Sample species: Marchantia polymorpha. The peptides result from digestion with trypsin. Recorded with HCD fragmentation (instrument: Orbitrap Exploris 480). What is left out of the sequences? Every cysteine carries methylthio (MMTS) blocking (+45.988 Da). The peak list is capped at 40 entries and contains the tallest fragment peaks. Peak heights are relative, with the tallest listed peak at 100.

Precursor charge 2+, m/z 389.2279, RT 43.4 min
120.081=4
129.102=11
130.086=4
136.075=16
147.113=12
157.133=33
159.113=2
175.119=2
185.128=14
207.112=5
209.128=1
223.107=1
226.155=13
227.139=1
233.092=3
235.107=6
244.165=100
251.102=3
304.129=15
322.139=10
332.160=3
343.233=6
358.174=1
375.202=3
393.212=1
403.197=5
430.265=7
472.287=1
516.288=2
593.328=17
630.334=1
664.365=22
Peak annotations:
y2 244.165
a2 157.133
y6 664.365
y5 593.328
imm. Y 136.075
AYS-18 internal 304.129
b2 185.128
y2-18 226.155
y1 147.113
y1-18 129.102
AYS internal 322.139
y4 430.265
y3 343.233
AY internal 235.107
AY-28 internal 207.112
y1-17 130.086
YS internal 251.102
YS-18 internal 233.092
y2-17 227.139
YS-28 internal 223.107
Possible peptides:
  IAYSVPK | near certain
Formula: C37H60N8O10
Calculated mass: 776.4432 Da
Mass error: -2.6 ppm
Cleavages seen: 6 of 6
Organism: Marchantia polymorpha
Measured neutral mass: 776.441 Da
Stretches of unproven order: none